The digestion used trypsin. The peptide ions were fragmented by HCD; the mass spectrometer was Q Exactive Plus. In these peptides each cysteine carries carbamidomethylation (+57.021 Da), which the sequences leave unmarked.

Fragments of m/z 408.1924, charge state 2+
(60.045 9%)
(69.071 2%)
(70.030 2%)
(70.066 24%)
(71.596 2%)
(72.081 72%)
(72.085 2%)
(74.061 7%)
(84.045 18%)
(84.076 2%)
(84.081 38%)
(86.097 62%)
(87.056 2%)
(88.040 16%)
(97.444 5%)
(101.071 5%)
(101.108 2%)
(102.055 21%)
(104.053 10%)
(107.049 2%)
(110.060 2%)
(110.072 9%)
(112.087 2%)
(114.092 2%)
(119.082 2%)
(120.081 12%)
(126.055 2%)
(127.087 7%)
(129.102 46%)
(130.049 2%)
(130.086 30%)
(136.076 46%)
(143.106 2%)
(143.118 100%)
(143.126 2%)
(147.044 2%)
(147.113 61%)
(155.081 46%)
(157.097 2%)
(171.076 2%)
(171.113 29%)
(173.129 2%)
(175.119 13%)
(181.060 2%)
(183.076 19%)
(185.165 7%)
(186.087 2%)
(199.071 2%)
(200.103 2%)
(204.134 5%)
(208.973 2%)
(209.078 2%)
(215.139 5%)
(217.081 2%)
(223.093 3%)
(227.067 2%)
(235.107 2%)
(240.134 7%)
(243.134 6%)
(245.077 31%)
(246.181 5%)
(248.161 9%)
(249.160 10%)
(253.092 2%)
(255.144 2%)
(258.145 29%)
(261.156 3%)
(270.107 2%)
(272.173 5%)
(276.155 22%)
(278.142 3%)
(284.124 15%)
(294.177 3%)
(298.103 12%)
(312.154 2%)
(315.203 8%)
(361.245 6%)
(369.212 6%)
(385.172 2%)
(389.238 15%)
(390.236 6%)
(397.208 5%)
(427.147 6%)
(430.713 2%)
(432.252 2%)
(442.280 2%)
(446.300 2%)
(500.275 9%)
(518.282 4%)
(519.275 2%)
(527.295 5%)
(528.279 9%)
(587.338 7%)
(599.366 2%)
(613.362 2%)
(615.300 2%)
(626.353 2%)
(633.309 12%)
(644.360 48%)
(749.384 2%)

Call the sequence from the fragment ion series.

The precursor at m/z 408.1924, charge 2+, has a neutral mass of 814.370 Da.

y series from the C-terminal end, starting value H2O + H+ (19.018):
y1 147.113: +128.095 = K
y2 276.155: +129.042 = E
y3 389.238: +113.083 = L/I
y4 518.282: +129.044 = E
y5 633.309: +115.027 = D
Last y -> MH+ (whole peptide): 182.07 = an unresolved gap

b series from the N-terminal end, starting value H+ (1.007):
b ion 183.076: +182.069 = an unresolved gap
b ion 298.103: +115.027 = D
b ion 427.147: +129.044 = E
MH+ - H2O - last b ion: 370.22 = an unresolved gap

So far the sequence reads <182.069>DELEK, with masses in place of the unread parts. L stands for leucine or isoleucine, which have the same mass.

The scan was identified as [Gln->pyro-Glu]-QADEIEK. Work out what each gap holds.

182.069: [Gln->pyro-Glu]-QA, 182.069 by calculation
Total: 814.371 Da calculated, 814.370 Da from the precursor.

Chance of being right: 99%
Annotated peaks: 86.097 -> L/I immonium; 147.113 -> y1; 129.102 -> y1-H2O; 155.081 -> a2; 84.081 -> K-NH3 immonium; 130.086 -> y1-NH3; 258.145 -> y2-H2O; 276.155 -> y2; 102.055 -> E immonium; 183.076 -> b2; 84.045 -> a1; 88.040 -> D immonium; 389.238 -> y3; 298.103 -> b3; 633.309 -> y5; 500.275 -> y4-H2O; 427.147 -> b4; 101.071 -> Q immonium; 518.282 -> y4; 101.108 -> K immonium; 270.107 -> a3; 615.300 -> y5-H2O